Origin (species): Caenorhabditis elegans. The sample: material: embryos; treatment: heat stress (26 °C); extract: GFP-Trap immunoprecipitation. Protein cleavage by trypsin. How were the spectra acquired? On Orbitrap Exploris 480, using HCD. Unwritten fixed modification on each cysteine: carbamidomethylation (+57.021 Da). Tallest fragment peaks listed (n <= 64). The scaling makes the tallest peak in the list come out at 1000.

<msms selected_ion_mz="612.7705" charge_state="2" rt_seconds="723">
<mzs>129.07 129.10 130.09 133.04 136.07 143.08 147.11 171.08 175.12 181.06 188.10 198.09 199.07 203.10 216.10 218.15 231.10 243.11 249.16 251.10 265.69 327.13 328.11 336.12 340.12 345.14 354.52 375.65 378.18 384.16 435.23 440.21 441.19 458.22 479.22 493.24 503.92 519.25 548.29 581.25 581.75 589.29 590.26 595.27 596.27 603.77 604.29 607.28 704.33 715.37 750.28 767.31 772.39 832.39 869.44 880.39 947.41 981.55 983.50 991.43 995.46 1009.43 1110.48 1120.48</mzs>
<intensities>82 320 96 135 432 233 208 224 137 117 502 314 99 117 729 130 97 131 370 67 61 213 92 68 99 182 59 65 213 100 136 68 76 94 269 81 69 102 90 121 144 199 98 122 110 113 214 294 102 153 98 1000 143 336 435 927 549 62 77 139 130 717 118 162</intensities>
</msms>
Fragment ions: y1 +K (147.11) | y2 +A (218.15) | y3 +C (378.18) | y4 +T (479.22) | y5 +Q (607.28) | y6 +C (767.31) | y6(2+) (384.16) | y7 +L (880.39) | y8 +E (1009.43) | y9 +T (1110.48) | b2 +NT (216.10) | b3 +E (345.14) | b4 +L (458.22) | y1-H2O (129.10) | y1-NH3 (130.09) | y5-NH3 (590.26) | y6-NH3 (750.28) | y6-NH3(2+) (375.65) | y8-H2O (991.43) | b2-H2O (198.09) | b2-NH3 (199.07) | b3-H2O (327.13) | b3-NH3 (328.11) | b4-H2O (440.21) | b4-NH3 (441.19) | a2 (188.10) | precursor-H2O(2+) (603.77) | internal TE-CO (203.10) | internal TE (231.10) | immonium C(cam) (133.04)
Potential peptides:
#1 NTELCQTCAK | 99%
Modified residues: only the fixed ones
Mass error: -0.8 ppm
Intensity explained: 58%
Bond coverage: 9 of 9
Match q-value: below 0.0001
Protein match: Pre-mRNA-splicing factor RBM22 (rbm-22, Q22412)
Residues: 68-77
Protein's organism: Caenorhabditis elegans
Neutral mass: 1223.526 Da
Residues the ladder does not order: none